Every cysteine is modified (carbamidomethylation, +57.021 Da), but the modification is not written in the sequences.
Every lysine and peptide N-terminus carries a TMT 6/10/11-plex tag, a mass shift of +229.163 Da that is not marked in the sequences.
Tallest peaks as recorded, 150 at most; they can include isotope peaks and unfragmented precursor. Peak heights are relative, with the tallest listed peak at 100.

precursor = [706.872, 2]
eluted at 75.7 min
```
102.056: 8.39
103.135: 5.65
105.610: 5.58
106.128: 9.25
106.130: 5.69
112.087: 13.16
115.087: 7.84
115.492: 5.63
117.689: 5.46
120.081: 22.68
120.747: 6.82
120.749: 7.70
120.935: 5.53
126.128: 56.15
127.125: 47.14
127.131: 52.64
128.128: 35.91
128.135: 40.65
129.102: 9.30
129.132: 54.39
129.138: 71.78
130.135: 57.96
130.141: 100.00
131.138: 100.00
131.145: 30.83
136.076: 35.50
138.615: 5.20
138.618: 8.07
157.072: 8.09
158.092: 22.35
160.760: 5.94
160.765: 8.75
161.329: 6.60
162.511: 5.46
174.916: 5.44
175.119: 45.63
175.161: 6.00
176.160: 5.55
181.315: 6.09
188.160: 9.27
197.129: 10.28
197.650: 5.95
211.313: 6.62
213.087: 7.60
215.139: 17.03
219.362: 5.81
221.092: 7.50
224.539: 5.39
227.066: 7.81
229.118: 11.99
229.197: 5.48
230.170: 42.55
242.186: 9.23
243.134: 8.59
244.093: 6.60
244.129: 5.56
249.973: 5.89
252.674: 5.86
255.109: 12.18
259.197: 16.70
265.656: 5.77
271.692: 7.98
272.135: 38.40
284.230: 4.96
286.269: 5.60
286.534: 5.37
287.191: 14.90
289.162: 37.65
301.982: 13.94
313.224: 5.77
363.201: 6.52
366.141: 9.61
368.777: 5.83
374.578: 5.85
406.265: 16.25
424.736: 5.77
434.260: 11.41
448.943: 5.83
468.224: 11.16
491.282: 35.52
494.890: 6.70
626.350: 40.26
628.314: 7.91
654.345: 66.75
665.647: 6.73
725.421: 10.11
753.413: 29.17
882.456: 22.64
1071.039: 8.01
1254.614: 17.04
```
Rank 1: GFGYVELENR [0.99]
Elemental formula: C61[13C]4H98N15[15N]O19
Calculated mass: 1411.7299 Da
Intensity explained: 76%
Bond coverage: 8 of 9
From protein: Eukaryotic initiation factor 4B (eIF4B, Q7PLL3)
Protein positions: 122-131
Neutral mass: 1411.729 Da
Fragment annotation:
102.056: immonium E
112.087: immonium R-NH3
120.081: immonium F
126.128: tag reporter
127.125: tag reporter
127.131: tag reporter
128.128: tag reporter
128.135: tag reporter
129.132: tag reporter
129.138: tag reporter
130.135: tag reporter
130.141: tag reporter
131.138: tag reporter
131.145: tag reporter
136.076: immonium Y
158.092: y1-NH3+
175.119: y1+
215.139: int EL-CO
221.092: int GY
229.118: int VE
230.170: intact tag
243.134: int EL
244.093: int EN
259.197: a1+
272.135: y2-NH3+
287.191: b1+
289.162: y2+
406.265: a2+
434.260: b2+
491.282: b3+
626.350: a4+
654.345: b4+
725.421: a5+
753.413: b5+
882.456: b6+

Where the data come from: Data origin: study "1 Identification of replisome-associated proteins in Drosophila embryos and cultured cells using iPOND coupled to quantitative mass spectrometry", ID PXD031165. The biological material was derived from Drosophila melanogaster. EdU pulse (about 10 min) or thymidine chase (30 min), formaldehyde fixation, click biotinylation, streptavidin capture; trypsin digestion, TMT10plex labelling, MudPIT LC-MS/MS on Exploris 480 (embryos) or Q Exactive HF (S2 cells), Proteome Discoverer search results. Sample details: material: whole embryos; time: 3-5 h after egg laying (post-MZT); extract: iPOND streptavidin pull-down of EdU-labelled nascent chromatin; multiplexed conditions: EdU pulse and thymidine chase replicates. Cleavage enzyme: trypsin. The technique used to fragment the peptides was HCD.